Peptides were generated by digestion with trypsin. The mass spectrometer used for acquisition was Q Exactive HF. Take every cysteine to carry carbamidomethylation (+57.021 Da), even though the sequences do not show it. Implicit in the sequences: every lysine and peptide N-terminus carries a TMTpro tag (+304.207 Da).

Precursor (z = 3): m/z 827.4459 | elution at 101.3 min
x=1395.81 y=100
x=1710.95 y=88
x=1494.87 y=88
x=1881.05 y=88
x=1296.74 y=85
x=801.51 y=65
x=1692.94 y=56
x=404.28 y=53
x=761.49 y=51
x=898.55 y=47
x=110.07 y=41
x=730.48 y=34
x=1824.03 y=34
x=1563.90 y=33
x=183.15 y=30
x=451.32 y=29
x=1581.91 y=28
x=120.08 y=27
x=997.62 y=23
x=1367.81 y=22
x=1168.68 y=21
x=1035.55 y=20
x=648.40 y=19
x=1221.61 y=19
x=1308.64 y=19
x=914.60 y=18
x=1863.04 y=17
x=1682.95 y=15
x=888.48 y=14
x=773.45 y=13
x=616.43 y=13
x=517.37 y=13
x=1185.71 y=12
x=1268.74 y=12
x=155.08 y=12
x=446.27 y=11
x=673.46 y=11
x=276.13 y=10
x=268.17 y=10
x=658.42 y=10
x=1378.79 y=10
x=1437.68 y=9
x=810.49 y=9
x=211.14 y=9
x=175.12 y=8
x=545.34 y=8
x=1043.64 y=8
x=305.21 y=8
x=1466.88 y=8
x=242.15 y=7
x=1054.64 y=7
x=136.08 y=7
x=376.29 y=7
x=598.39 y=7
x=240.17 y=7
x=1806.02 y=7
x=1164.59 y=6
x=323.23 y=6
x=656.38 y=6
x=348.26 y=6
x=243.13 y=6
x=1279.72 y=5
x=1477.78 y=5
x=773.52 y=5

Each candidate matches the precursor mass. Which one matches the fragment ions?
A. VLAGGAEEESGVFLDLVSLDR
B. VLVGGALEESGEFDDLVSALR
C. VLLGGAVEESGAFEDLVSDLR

B

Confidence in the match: high, 99%
What each peak is: 801.51 is b6, 404.28 is b1, 730.48 is b5, 120.08 is immonium F, 1035.55 is y9, 1221.61 is y11, 1308.64 is y12, 914.60 is b7, 888.48 is y8, 773.45 is y7, 616.43 is b3, 517.37 is b2, 446.27 is y4, 673.46 is b4, 658.42 is y6, 1437.68 is y13, 175.12 is y1, 545.34 is y5, 1043.64 is b8, 305.21 is cleaved tag, 242.15 is int GAL, 376.29 is a1, 1164.59 is y10, 773.52 is a6